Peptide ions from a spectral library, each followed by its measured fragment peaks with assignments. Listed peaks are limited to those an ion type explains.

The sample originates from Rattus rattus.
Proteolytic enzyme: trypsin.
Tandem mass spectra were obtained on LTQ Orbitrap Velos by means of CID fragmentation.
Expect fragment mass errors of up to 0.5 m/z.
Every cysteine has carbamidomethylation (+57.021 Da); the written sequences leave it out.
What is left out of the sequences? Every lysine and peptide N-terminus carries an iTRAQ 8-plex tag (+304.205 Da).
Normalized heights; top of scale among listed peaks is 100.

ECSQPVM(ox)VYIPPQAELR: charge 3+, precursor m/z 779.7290
- 810.51 | 100 (y7)
- 708.10 | 62 (b9++)
- 811.53 | 44 (y7 M+1)
- 626.46 | 42 (b8++)
- 809.40 | 16 (b4)
- 923.58 | 10 (y8)
- 405.91 | 9 (y7++)
- 576.69 | 9 (b7++)
- 1527.71 | 9 (b10)
- 1005.51 | 8 (b6)
- 924.59 | 6 (y8 M+1)
- 1086.68 | 5 (y9)
- 616.26 | 5 (y5)
- 1251.62 | 5 (b8)
- 1414.60 | 5 (b9)
- 791.43 | 4 (b4-H2O)
- 598.30 | 4 (y5-H2O)
- 713.53 | 4 (y6)
- 1087.70 | 4 (y9 M+1)
- 1152.66 | 3 (b7)
- 488.24 | 3 (y4)
Match confidence: 99%

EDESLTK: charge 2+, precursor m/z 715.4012
- 549.24 | 100 (b2)
- 881.63 | 63 (y5)
- 678.39 | 31 (b3)
- 996.59 | 31 (y6)
- 434.30 | 28 (b1)
- 863.51 | 26 (y5-H2O)
- 997.63 | 25 (y6 M+1)
- 752.56 | 22 (y4)
- 552.31 | 20 (y2)
- 451.32 | 19 (y1)
- 550.40 | 16 (b2 M+1)
- 860.54 | 16 (b5-H2O)
- 878.40 | 15 (b5)
- 979.55 | 15 (b6)
- 961.60 | 14 (b6-H2O)
- 882.65 | 14 (y5 M+1)
- 665.44 | 12 (y3)
- 753.50 | 11 (y4 M+1)
- 679.30 | 10 (b3 M+1)
- 765.51 | 10 (b4)
- 962.55 | 9 (b6-H2O M+1)
- 747.50 | 6 (b4-H2O)
- 650.49 | 6 (a3)
- 864.66 | 6 (y5-H2O M+1)
- 435.26 | 6 (b1 M+1)
Match confidence: 99%

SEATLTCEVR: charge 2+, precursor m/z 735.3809
- 949.59 | 100 (y8)
- 878.58 | 79 (y7)
- 1078.62 | 77 (y9)
- 274.27 | 57 (y2)
- 1196.62 | 54 (b8)
- 521.33 | 52 (b2)
- 950.60 | 46 (y8 M+1)
- 777.57 | 42 (y6)
- 392.33 | 42 (b1)
- 1197.61 | 39 (b8 M+1)
- 592.40 | 39 (b3)
- 664.40 | 35 (y5)
- 693.45 | 31 (b4)
- 1079.59 | 29 (y9 M+1)
- 806.59 | 27 (b5)
- 879.56 | 24 (y7 M+1)
- 675.47 | 22 (b4-H2O)
- 563.27 | 21 (y4)
- 907.63 | 21 (b6)
- 503.34 | 19 (b2-H2O)
- 932.64 | 17 (y8-NH3)
Match confidence: 99%

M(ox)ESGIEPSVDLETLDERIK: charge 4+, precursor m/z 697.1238
- 607.27 | 100 (y13+++)
- 910.41 | 63 (y13++)
- 974.40 | 17 (y14++)
- 768.28 | 17 (y10++)
- 725.24 | 13 (b4)
- 838.24 | 13 (b5)
- 650.22 | 10 (b3-H2O or y14+++)
- 484.41 | 8 (b6++)
- 817.94 | 6 (y11++)
- 861.46 | 5 (y12++)
- 726.21 | 5 (b4 M+1)
- 668.25 | 5 (b3)
- 839.22 | 5 (b5 M+1)
- 669.32 | 2 (b3 M+1)
Match confidence: 99%

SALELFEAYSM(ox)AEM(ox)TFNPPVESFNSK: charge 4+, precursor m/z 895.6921
- 1328.75 | 100 (b9)
- 652.53 | 97 (y3)
- 1015.77 | 66 (y6)
- 1211.76 | 59 (y8)
- 1094.76 | 57 (b7)
- 965.73 | 55 (b6)
- 1329.80 | 47 (b9 M+1)
- 818.66 | 45 (b5)
- 799.64 | 43 (y4)
- 1114.76 | 38 (y7)
- 1095.89 | 37 (b7 M+1)
- 705.54 | 37 (b4)
- 966.67 | 33 (b6 M+1)
- 1308.85 | 32 (y9)
- 451.53 | 31 (y1)
- 1291.77 | 28 (y9-NH3)
- 1212.84 | 27 (y8 M+1)
- 868.57 | 27 (y5-H2O)
- 1309.82 | 26 (y9 M+1)
- 819.62 | 23 (b5 M+1)
- 900.72 | 22 (y13-H2O++)
- 800.55 | 21 (y4 M+1)
- 392.45 | 20 (b1)
- 576.45 | 19 (b3)
- 635.58 | 19 (y3-NH3)
- 909.51 | 18 (y13++)
Match confidence: 99%

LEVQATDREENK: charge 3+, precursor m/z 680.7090
- 451.36 | 100 (y1)
- 565.40 | 100 (y2)
- 547.36 | 81 (b2)
- 490.37 | 55 (y5++)
- 747.66 | 54 (y10++)
- 418.35 | 50 (b1)
- 811.89 | 50 (y11++)
- 738.68 | 48 (b10++ or y10-H2O++)
- 1061.64 | 47 (b7)
- 646.40 | 42 (b3)
- 452.41 | 32 (y1 M+1)
- 548.30 | 31 (b2 M+1)
- 795.66 | 31 (b11++)
- 774.50 | 27 (b4)
- 803.14 | 25 (y11-H2O++)
- 566.39 | 24 (y2 M+1)
- 647.57 | 21 (b3 M+1)
- 609.50 | 17 (b8++)
- 823.56 | 16 (y4)
- 845.66 | 15 (b5)
- 618.48 | 15 (a3)
- 1062.57 | 15 (b7 M+1)
- 928.60 | 14 (b6-H2O)
Match confidence: 99%